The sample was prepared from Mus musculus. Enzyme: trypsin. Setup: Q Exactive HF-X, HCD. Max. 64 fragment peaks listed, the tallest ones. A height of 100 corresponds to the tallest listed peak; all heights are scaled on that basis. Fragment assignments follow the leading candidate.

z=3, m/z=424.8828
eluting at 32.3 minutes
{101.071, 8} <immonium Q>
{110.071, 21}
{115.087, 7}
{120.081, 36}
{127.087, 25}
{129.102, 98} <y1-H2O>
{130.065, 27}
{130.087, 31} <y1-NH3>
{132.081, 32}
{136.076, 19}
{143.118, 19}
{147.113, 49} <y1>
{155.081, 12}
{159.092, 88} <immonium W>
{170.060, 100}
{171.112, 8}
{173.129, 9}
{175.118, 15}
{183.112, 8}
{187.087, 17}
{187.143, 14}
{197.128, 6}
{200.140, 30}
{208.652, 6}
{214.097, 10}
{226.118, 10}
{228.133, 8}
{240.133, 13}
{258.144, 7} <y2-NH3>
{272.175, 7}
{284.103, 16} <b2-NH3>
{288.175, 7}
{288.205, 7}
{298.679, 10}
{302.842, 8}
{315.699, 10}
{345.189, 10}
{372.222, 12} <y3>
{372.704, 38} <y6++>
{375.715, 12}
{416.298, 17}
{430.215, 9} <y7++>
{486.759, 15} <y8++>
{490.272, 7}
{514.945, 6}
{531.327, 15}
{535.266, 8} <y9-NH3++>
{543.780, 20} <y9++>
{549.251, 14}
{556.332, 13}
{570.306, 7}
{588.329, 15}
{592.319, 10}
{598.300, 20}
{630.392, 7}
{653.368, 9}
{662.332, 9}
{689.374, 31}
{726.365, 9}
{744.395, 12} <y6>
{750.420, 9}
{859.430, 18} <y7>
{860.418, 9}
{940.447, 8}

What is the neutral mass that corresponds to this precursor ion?
The m/z less the proton mass (1.00728), all multiplied by 3, is 1271.627 Da.

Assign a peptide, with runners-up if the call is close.
WNLDSREPQK
Assignment confidence: 99%
Competing matches: nothing close

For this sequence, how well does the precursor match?
m/z (calc) = 424.8826; error = +0.6 ppm.

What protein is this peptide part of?
Phostensin (Ppp1r18, Q8BQ30), residues 241 to 250.

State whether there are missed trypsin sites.
Missed cleavages: 1; C-terminal to R6.

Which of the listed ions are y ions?
y1, y3, y6, y7, y8 and y9.